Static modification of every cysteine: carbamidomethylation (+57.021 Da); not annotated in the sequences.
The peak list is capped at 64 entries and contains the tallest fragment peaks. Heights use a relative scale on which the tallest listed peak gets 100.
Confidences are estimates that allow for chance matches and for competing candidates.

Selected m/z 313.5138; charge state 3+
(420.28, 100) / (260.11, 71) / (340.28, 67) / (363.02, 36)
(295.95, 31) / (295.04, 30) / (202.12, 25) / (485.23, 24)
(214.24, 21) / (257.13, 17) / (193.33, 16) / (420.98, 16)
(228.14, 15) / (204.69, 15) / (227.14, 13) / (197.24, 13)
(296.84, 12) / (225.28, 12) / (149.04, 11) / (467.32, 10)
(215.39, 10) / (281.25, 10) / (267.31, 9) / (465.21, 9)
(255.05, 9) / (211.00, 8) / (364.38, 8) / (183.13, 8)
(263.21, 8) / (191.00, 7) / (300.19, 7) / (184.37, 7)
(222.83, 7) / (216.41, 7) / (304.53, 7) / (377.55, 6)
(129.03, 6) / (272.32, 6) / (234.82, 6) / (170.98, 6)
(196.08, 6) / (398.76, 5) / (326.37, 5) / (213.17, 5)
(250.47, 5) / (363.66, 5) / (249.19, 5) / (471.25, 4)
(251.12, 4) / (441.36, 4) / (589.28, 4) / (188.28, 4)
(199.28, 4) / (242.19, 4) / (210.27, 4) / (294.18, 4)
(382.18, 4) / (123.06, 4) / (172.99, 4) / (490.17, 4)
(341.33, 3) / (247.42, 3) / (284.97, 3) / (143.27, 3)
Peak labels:
- 260.11: y2+
- 490.17: y4+
- 589.28: y5+
- 295.04: y5++
- 420.28: y7++
- 213.17: b2+
- 225.28: b4++
- 340.28: b6++
Plausible peptides:
* VLHVDDLK, 95%
Molecular formula: C42H71N11O13
Precursor error: -3.9 ppm
Intensity explained: 36%
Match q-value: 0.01
Neutral mass: 937.520 Da
Order not fixed by the main ion series: L7-K8

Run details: This sample is of Oryza sativa origin. Cleaved with trypsin. Instrument: LTQ Orbitrap (fragmentation by CID). The fragment scans are low resolution (about ±0.5 m/z).